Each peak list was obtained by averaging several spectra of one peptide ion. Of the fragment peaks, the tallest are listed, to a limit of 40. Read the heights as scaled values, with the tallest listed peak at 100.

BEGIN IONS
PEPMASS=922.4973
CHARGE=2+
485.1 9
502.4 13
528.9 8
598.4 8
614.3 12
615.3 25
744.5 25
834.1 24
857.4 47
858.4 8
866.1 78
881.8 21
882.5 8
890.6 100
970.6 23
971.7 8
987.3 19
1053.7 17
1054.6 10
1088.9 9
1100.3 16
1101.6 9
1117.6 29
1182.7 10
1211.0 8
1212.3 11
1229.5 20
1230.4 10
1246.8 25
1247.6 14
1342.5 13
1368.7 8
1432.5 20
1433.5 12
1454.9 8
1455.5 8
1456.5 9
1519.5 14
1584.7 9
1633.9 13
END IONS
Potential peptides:
* IPNSWEM(+15.99)LIEILELK (prob. 0.99)
Formula: C85H138N18O25S
Backbone bonds with an ion: 13 of 14
Species: Schizosaccharomyces pombe
Explained peaks:
502.4,y4
615.3,y5
744.5,y6
857.4,y7
858.4,y7 isotope
866.1,y14++
970.6,y8
971.7,y8 isotope
987.3,b8
1100.3,b9
1117.6,y9
1229.5,b10
1230.4,b10 isotope
1246.8,y10
1342.5,b11
1432.5,y11
1433.5,y11 isotope
1455.5,b12
1456.5,b12 isotope
1519.5,y12
1584.7,b13
1633.9,y13

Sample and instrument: The sample analysed here came from Schizosaccharomyces pombe. Fragment ions were generated by CID. MS2 resolution: low (0.5 m/z tolerance).